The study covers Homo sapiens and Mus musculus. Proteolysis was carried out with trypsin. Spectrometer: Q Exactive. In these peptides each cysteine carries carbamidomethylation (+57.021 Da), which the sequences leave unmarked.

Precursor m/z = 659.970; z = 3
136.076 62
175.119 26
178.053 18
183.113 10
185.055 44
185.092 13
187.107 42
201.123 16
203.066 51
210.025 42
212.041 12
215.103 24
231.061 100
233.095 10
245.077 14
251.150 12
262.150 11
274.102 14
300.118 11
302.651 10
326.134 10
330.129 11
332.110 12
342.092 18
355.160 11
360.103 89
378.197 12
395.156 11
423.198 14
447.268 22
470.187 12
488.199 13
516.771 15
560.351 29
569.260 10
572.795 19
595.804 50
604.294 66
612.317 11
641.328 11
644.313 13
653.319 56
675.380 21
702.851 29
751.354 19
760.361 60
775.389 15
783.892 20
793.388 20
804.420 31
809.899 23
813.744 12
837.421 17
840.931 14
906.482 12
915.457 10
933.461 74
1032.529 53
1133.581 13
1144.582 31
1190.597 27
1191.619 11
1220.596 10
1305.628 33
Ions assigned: 231.061 [b_2]; 360.103 [b_3]; 933.461 [y_8]; 760.361 [y_14²⁺]; 653.319 [y_12²⁺]; 1032.529 [y_9]; 203.066 [a_2]; 595.804 [y_11²⁺]; 187.107 [int VD-CO]; 1305.628 [y_12]; 804.420 [y_7]; 702.851 [y_13²⁺]; 560.351 [y_5]; 1190.597 [y_11]; 175.119 [y_1]; 215.103 [int VD]; 809.899 [y_15²⁺]; 447.268 [y_4]; 675.380 [y_6]; 751.354 [y_14-H2O²⁺]; 342.092 [b_3-H2O]; 201.123 [int TV]; 516.771 [y_9²⁺]; 245.077 [int DE]; 274.102 [int DGT]; 1133.581 [y_10]; 644.313 [y_12-H2O²⁺]; 332.110 [a_3]; 330.129 [int DVD]; 262.150 [y_2]; 915.457 [y_8-H2O]; 183.113 [int TV-H2O]
Top hit: DDEVDVDGTVEEDLGKSR (very strong)
PTMs: none; Molecular formula: C79H128N22O37; Calculated monoisotopic mass: 1976.8811 Da; Explained intensity: 63%; Cleavage: one end was not made by the enzyme; Residues the ladder does not order: G15-K16